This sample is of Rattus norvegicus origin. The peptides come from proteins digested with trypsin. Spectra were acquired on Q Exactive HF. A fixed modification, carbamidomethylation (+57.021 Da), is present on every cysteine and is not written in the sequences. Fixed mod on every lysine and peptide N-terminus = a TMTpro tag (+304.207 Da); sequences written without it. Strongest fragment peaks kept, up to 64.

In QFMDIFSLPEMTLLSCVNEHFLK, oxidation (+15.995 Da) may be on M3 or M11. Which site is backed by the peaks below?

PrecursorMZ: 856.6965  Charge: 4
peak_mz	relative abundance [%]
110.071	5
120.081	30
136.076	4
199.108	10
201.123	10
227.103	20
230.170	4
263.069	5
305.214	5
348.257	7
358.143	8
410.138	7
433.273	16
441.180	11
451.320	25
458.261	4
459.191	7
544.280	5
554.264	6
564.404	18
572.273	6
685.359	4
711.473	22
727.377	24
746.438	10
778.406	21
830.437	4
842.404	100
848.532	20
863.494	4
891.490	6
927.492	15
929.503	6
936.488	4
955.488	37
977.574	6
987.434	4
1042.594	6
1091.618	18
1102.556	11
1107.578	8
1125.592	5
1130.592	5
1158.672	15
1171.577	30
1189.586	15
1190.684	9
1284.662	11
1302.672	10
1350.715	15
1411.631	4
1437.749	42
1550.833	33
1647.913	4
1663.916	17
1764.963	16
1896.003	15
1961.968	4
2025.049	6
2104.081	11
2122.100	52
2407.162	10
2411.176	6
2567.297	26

M3 fits b4 at 842.404, b5 at 955.488 and y15 at 2122.100; the alternative, M11, fails to. The residue carrying it is M3: QFM[Oxidation]DIFSLPEMTLLSCVNEHFLK.

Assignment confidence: almost certain, 99%
Fragment matches:
- 842.404: b4
- 2122.100: y15
- 1437.749: y9
- 955.488: b5
- 1550.833: y10
- 120.081: imm(F)
- 1171.577: b7-H2O
- 451.320: y1
- 727.377: b3
- 711.473: y3
- 778.406: b4-CH4SO
- 848.532: y4
- 227.103: int PE
- 1091.618: y6
- 564.404: y2
- 1663.916: y11
- 433.273: b1
- 1764.963: y12
- 927.492: a5
- 1350.715: y8
- 1189.586: b7
- 1896.003: y13
- 1102.556: b6
- 1284.662: b8-H2O
- 2104.081: y15-H2O
- 1302.672: b8
- 199.108: int PE-CO
- 201.123: int SL
- 1190.684: y7
- 358.143: int PEM
- 410.138: int FM[Oxidation]D
- 459.191: int PEMT
- 891.490: b5-CH4SO
- 977.574: y5
- 2025.049: y14
- 572.273: int PEMTL
- 110.071: imm(H)
- 305.214: cleaved tag
- 263.069: int M[Oxidation]D
- 1125.592: b7-CH4SO
- 685.359: int PEMTLL